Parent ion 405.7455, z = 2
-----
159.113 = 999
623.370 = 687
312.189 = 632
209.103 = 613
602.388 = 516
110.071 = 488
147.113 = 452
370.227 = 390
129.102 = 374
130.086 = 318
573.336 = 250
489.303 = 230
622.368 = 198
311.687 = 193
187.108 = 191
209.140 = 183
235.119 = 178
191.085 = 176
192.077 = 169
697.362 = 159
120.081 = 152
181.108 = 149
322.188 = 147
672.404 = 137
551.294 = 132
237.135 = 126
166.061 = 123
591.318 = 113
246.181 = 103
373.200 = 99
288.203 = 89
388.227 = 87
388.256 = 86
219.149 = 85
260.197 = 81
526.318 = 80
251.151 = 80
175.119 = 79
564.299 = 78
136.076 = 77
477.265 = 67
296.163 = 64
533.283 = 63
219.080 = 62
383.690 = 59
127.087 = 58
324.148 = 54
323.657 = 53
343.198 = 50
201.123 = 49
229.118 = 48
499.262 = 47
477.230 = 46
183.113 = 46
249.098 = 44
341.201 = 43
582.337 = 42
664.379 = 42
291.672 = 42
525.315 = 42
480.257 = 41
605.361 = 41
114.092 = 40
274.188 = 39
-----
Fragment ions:
m/z 147.113: y1+ +K
m/z 260.197: y2+ +L
m/z 489.303: y5+ +GTA
m/z 602.388: y6+ +L
m/z 370.227: y7++ +H
m/z 209.103: b2+ +AH
m/z 322.188: b3+ +L
m/z 480.257: b5+ +GT
m/z 551.294: b6+ +A
m/z 664.379: b7+ +L
m/z 129.102: y1-H2O+
m/z 130.086: y1-NH3+
m/z 533.283: b6-H2O+
m/z 181.108: a2+
m/z 343.198: internal-LGTA
m/z 110.071: immonium H
Top hit: AHLGTALK [99%]
Modified residues: none; Chemical formula: C36H63N11O10; Calculated mass: 809.4759 Da; Cleavages seen: 6 of 7; Protein match: Small ribosomal subunit protein uS12 (RPS23, P62266); Location: 30-37; Organism: Homo sapiens; Precursor neutral mass: 809.476 Da; Stretches of unproven order: G4-T5

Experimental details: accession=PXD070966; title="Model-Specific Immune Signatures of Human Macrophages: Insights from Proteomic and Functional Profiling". Derived from Homo sapiens. Cells lysed in RIPA buffer with protease and phosphatase inhibitors; 25 µg protein digested with the iST kit (trypsin, 2 h) on a PreON robot; label-free LC-MS/MS on an Orbitrap Exploris 480. Recorded for this sample: material: PBMC-derived macrophages; treatment: untreated; time: 48 h; medium: RPMI-1640 with 5% human serum and M-CSF. Digestion enzyme: trypsin. Precursors were fragmented using HCD; instrument: Orbitrap Exploris 480.